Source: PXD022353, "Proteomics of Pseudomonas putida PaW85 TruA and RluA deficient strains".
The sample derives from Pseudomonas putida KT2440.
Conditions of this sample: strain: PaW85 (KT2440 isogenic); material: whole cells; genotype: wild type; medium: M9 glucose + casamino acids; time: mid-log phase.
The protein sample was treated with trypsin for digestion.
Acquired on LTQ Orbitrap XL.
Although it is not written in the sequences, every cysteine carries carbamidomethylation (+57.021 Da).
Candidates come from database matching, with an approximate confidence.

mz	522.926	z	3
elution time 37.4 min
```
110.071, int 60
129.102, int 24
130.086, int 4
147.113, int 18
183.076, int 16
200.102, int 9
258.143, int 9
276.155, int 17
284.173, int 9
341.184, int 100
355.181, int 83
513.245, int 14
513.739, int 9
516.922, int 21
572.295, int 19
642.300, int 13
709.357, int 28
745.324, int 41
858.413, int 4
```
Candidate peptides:
* RVVCGHIGGMSEHK | 90%
Mods: only the fixed ones
Calculated monoisotopic mass: 1565.7555 Da
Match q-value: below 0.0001
Organism: Pseudomonas putida
Order not shown by the fragments: R1-C4, G8-E12
Labelled peaks:
| m/z | ion |
|---|---|
| 110.071 | imm(H) |
| 129.102 | y1-H2O |
| 130.086 | y1-NH3 |
| 147.113 | y1 |
| 258.143 | b4(2+) |
| 284.173 | y2 |
| 355.181 | b6(2+) |
| 516.922 | precursor-H2O(3+) |
| 572.295 | b5 |
| 642.300 | b12(2+) |
| 709.357 | b6 |
| 745.324 | y7 |
| 858.413 | y8 |